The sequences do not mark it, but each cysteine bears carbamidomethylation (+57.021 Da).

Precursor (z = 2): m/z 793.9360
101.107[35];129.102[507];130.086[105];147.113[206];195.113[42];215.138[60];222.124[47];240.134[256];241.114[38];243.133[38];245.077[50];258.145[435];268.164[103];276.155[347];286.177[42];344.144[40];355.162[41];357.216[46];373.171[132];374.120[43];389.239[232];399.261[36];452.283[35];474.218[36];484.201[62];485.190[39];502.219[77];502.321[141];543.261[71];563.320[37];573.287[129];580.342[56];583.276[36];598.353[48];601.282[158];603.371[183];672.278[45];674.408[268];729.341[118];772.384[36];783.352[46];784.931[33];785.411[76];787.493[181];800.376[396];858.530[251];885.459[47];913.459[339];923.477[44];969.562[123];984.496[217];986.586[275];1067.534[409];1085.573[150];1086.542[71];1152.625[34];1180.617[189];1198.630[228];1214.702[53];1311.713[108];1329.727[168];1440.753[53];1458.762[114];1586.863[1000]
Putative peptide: KEDEVQAIATLIEK
Confidence in the match: almost certain
Mods: none | Calculated monoisotopic mass: 1585.8563 Da | Error: +0.7 ppm | Bond coverage: 13 of 13 | Measured neutral mass: 1585.857 Da | Stretches of unproven order: none
Fragment matches: 101.107 -> a1, 129.102 -> y1-H2O, 130.086 -> y1-NH3, 147.113 -> y1, 215.138 -> internal TL, 240.134 -> b2-H2O, 241.114 -> b2-NH3, 243.133 -> internal IE, 245.077 -> internal ED, 258.145 -> b2, 268.164 -> internal IAT-H2O, 276.155 -> y2, 286.177 -> internal IAT, 344.144 -> internal DEV, 355.162 -> b3-H2O, 373.171 -> b3, 374.120 -> internal EDE, 389.239 -> y3, 399.261 -> internal IATL, 474.218 -> a4, 484.201 -> b4-H2O, 485.190 -> b4-NH3, 502.219 -> b4, 502.321 -> y4, 573.287 -> a5, 583.276 -> b5-H2O, 601.282 -> b5, 603.371 -> y5, 674.408 -> y6, 729.341 -> b6, 772.384 -> a7, 783.352 -> b7-NH3, 784.931 -> prec-H2O++, 787.493 -> y7, 800.376 -> b7, 858.530 -> y8, 913.459 -> b8, 969.562 -> y9-NH3, 984.496 -> b9, 986.586 -> y9, 1067.534 -> b10-H2O, 1180.617 -> b11-H2O, 1198.630 -> b11, 1214.702 -> y11, 1311.713 -> b12, 1329.727 -> y12, 1440.753 -> b13, 1458.762 -> y13, 1586.863 -> prec

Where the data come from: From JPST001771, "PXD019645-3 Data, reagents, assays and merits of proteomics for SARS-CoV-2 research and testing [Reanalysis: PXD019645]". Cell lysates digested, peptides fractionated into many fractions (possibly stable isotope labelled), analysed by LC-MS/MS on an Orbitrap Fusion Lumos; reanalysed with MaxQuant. Sample conditions: material: cells. Digest: trypsin. Which instrument? Orbitrap Fusion Lumos.